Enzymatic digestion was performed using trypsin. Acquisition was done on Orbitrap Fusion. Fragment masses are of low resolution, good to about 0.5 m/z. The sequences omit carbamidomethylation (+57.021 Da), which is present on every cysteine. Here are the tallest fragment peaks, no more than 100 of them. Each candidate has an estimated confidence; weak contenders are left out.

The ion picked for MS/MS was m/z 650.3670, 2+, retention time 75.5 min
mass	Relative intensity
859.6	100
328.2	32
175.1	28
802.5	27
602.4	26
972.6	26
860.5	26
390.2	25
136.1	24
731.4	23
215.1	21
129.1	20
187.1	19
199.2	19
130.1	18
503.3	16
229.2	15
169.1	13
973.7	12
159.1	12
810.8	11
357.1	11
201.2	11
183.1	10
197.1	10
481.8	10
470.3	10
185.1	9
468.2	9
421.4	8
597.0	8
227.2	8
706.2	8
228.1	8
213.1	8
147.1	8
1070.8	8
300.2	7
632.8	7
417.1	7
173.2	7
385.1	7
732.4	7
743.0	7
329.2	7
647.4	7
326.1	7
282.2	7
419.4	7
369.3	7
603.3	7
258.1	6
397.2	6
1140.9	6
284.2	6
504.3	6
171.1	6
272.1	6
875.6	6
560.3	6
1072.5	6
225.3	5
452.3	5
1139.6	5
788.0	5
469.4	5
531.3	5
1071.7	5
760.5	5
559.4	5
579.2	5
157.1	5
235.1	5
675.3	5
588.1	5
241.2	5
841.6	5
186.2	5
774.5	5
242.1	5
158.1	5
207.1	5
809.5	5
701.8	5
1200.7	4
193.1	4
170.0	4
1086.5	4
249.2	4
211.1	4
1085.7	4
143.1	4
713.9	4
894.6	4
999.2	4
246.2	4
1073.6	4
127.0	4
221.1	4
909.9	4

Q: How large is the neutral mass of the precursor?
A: The neutral mass is 1298.719 Da, from (m/z − 1.00728) × 2.

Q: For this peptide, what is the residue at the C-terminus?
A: R = arginine.

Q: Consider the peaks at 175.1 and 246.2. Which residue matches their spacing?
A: The interval measures 71.1 and matches alanine (A), residue mass 71.0.

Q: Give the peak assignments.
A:
  157.1 y1-H2O
  175.1 y1
  187.1 a2
  197.1 b2-H2O
  215.1 b2
  229.2 y2-NH3
  246.2 y2
  300.2 a3
  328.2 b3
  390.2 y4
  421.4 y9-H2O^2+
  470.3 a5
  503.3 y5
  504.3 y5 13C
  602.4 y6
  603.3 y6 13C
  731.4 y7
  732.4 y7 13C
  802.5 y8
  859.6 y9
  860.5 y9 13C
  972.6 y10
  973.7 y10 13C
  1085.7 y11
  1200.7 y12

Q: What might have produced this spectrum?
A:
- VDLLGAEVIGSAR | 0.99

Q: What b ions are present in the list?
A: b2 and b3.